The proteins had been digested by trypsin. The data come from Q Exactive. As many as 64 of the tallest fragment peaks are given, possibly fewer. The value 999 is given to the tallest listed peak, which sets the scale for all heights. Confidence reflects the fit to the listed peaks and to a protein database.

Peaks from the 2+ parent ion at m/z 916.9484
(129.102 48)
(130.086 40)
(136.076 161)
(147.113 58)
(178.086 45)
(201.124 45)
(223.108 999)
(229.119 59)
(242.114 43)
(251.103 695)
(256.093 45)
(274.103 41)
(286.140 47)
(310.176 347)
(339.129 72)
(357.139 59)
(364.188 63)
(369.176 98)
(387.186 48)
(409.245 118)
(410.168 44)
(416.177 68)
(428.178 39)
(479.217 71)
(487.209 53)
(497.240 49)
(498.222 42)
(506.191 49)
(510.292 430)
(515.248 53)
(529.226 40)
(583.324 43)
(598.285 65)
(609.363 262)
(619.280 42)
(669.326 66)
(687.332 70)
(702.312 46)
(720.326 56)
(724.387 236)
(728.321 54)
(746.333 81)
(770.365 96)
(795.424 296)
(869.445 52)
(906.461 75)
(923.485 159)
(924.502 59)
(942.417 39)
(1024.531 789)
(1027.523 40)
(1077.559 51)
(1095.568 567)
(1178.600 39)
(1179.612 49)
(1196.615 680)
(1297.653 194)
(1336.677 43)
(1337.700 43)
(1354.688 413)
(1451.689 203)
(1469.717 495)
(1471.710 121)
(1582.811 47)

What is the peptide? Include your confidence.
1. SYIDGTTATQADVTVYK (prob. 0.99)

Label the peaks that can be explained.
y1-H2O (129.10), y1-NH3 (130.09), immonium Y (136.08), y1 (147.11), int VT (201.12), a2 (223.11), int ID (229.12), b2 (251.10), int DGT-H2O (256.09), int DGT (274.10), int IDG (286.14), y2 (310.18), b3 (364.19), int IDGT (387.19), y3 (409.25), int TQAD (416.18), b4 (479.22), y4 (510.29), y5 (609.36), y13-NH3^2+ (669.33), b7-H2O (720.33), y6 (724.39), y7 (795.42), y8-NH3 (906.46), y8 (923.49), y9 (1024.53), y10-H2O (1077.56), y10 (1095.57), y11-H2O (1178.60), y11-H2O isotope (1179.61), y11 (1196.62), y12 (1297.65), y13-H2O (1336.68), y13 (1354.69), y14-H2O (1451.69), y14 (1469.72)

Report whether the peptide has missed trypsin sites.
Count: 0.

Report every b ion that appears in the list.
b2, b3 and b4.

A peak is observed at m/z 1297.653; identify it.
The signal at m/z 1297.653 is annotated y12: the last 12 residues (TTATQADVTVYK), charge 1+.

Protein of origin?
Translation elongation factor 1 subunit beta (EFB1, A0A1D8PM35), residues 23 to 39.